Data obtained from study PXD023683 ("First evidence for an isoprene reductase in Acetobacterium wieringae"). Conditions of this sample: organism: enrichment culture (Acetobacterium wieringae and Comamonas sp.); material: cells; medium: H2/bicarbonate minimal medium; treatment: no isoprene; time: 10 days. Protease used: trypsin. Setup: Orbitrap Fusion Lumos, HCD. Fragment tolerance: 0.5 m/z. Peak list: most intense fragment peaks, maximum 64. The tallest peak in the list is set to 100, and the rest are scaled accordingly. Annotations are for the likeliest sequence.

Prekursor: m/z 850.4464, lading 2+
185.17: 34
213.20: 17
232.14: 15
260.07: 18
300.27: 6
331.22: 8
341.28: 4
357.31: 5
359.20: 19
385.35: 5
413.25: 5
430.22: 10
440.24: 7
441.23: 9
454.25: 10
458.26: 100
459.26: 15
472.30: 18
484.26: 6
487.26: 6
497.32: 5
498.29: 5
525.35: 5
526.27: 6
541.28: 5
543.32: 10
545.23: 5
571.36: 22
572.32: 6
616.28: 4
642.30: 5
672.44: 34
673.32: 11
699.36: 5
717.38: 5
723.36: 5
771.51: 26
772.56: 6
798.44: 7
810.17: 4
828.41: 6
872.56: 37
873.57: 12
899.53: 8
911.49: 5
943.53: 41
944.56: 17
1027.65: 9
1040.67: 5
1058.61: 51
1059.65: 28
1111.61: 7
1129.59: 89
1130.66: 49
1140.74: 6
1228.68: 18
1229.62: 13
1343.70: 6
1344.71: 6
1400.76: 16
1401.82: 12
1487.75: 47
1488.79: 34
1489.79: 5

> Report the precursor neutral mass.
1698.878 Da, calculated as (m/z − 1.00728) × 2.

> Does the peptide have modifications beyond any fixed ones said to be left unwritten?
Negative.

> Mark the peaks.
232.14 y2, 458.26 y4, 672.44 y6, 771.51 y7, 872.56 y8, 943.53 y9, 1058.61 y10, 1129.59 y11, 1228.68 y12, 1343.70 y13, 1400.76 y14, 1487.75 y15, 213.20 b2, 300.27 b3, 357.31 b4, 472.30 b5, 642.30 b7, 828.41 b9, 440.24 y4-H2O, 441.23 y4-NH3, 1040.67 y10-H2O, 454.25 b5-H2O, 911.49 b10-H2O, 185.17 a2, 543.32 a6, 571.36 b6 or y5, 459.26 y4 isotope, 673.32 y6 isotope, 772.56 y7 isotope, 873.57 y8 isotope, 944.56 y9 isotope, 1059.65 y10 isotope, 1130.66 y11 isotope, 1229.62 y12 isotope, 1344.71 y13 isotope, 1401.82 y14 isotope, 1488.79 y15 isotope

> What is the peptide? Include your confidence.
LVSGDVADATVTIPEGR [99%]

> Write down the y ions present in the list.
y2, y4, y6, y7, y8, y9, y10, y11, y12, y13, y14 and y15.

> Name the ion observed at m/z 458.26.
The ion observed at m/z 458.26 is y4. It represents the last 4 residues (PEGR), charge 1+.

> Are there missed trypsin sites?
No.